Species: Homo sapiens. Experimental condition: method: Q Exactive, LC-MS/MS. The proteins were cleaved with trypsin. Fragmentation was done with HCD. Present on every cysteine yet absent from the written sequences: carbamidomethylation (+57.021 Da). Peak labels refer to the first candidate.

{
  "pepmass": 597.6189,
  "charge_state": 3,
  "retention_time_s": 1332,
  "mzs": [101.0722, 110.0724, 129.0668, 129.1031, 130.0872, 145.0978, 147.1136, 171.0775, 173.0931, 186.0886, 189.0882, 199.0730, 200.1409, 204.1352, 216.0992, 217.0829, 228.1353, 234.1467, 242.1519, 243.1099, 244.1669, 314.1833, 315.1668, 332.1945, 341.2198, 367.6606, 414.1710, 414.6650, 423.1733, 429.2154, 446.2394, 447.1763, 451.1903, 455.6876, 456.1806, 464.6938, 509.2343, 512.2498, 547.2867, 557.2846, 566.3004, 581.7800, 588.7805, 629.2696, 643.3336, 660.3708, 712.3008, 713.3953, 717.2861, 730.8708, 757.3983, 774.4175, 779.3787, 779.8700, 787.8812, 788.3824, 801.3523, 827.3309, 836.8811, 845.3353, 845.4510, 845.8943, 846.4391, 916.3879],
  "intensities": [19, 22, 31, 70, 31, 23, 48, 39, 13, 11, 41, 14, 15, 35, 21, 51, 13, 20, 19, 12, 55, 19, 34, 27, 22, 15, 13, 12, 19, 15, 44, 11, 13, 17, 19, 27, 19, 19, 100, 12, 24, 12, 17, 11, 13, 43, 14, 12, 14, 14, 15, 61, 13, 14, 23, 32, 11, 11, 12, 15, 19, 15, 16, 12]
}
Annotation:
mz,ion
147.1136,y1 +K
204.1352,y2 +G
332.1945,y3 +Q
446.2394,y4 +N
547.2867,y5 +T
660.3708,y6 +L
774.4175,y7 +N
845.4510,y8 +A
730.8708,y13++
788.3824,y14++ +D
216.0992,b2 +TN
717.2861,b6
845.3353,b7 +Q
423.1733,b7++
129.1031,y1-H2O
130.0872,y1-NH3
314.1833,y3-H2O
315.1668,y3-NH3
429.2154,y4-NH3
757.3983,y7-NH3
779.3787,y14-H2O++
779.8700,y14-NH3++
836.8811,y15-NH3++
199.0730,b2-NH3
827.3309,b7-H2O
414.1710,b7-H2O++
414.6650,b7-NH3++
464.6938,b8-H2O++
145.0978,internal-TA-CO
173.0931,internal-TA
186.0886,internal-AN
200.1409,internal-NL-CO
228.1353,internal-NL
243.1099,internal-NQ
101.0722,imm Q
ID: TNDDRN(deam)QTANLTNQGK
Certainty: 85%
Other contenders: TN(deam)DDRNQTANLTNQGK (10%)
Same sequence; the site is what is uncertain.
Mods: deamidation on N6 | Formula: C69H115N25O31 | Monoisotopic mass: 1789.8191 Da | Precursor mass error: +8.8 ppm | Explained intensity: 60%